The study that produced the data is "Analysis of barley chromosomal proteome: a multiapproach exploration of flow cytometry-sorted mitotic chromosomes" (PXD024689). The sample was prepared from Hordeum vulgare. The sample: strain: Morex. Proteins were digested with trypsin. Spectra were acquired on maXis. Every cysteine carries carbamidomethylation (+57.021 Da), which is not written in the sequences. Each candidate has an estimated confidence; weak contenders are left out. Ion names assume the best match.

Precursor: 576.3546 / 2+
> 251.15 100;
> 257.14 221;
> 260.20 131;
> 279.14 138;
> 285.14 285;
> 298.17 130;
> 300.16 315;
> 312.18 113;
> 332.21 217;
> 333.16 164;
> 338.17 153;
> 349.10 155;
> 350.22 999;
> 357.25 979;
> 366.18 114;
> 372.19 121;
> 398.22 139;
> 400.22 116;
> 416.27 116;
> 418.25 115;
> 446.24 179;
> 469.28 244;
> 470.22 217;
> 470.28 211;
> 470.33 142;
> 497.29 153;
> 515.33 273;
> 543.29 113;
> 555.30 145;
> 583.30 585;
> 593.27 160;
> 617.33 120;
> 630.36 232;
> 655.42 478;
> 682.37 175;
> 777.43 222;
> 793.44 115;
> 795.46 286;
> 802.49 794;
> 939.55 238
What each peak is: 260.20 y2 +IK; 357.25 y3 +P; 470.33 y4 +L; 655.42 y6 +AN; 802.49 y7 +F; 939.55 y8 +H; 470.28 y8^2+; 350.22 b3 +VLH; 497.29 b4 +F; 682.37 b6 +AN; 795.46 b7 +L; 332.21 b3-H2O; 251.15 internal LH; 257.14 internal HF-CO; 285.14 internal HF; 333.16 internal FAN; 398.22 internal LHF; 470.22 internal HFAN
Match: VLHFANLPIK 99%
Modifications: none | Elemental formula: C56H90N14O12 | Theoretical neutral mass: 1150.6863 Da | Precursor error: +7.3 ppm | Intensity explained: 60% | Cleavages seen: 6 of 9 | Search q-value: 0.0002 | Precursor neutral mass: 1150.695 Da | Stretches of unproven order: V1-L2, A5-N6, I9-K10